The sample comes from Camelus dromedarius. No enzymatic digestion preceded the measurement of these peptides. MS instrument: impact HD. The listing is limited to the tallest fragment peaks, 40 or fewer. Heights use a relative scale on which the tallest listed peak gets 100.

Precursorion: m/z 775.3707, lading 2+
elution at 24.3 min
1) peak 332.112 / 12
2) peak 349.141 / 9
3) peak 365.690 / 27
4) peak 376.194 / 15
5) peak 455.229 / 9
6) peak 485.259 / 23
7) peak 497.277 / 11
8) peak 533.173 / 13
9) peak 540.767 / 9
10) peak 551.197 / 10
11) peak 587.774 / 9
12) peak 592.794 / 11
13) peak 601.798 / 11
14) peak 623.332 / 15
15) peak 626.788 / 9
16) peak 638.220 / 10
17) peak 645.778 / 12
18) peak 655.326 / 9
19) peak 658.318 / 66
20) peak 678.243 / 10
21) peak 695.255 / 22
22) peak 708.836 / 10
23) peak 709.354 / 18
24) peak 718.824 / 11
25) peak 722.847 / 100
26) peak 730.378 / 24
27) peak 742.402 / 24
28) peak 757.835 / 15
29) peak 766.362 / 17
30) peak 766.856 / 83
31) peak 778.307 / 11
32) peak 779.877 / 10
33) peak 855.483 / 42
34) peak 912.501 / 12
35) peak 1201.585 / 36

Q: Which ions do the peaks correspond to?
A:
349.141,y3
551.197,y5
638.220,y6
695.255,y7
587.774,y11²⁺
718.824,y13²⁺
376.194,b3
742.402,b6
855.483,b7
912.501,b8
1201.585,b11
658.318,b12²⁺
722.847,b13²⁺
332.112,y3-NH3
678.243,y7-NH3
623.332,b5-H2O
592.794,b11-NH3²⁺
766.362,prec-H2O²⁺
766.856,prec-NH3²⁺

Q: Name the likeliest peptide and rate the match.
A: LFDKHTLGSSDNES
Probability: 0.99

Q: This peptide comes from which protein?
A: Ferritin (Cadr_000014352, A0A5N4DLQ8), residues 186 to 199.

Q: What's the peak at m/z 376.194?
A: The signal at m/z 376.194 is annotated b3: the first 3 residues (LFD), charge 1+.

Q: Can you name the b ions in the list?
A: b3, b6, b7, b8, b11, b12 and b13.

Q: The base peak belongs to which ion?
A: What appears at m/z 722.847 is b13²⁺, namely the first 13 residues (LFDKHTLGSSDNE), charge 2+.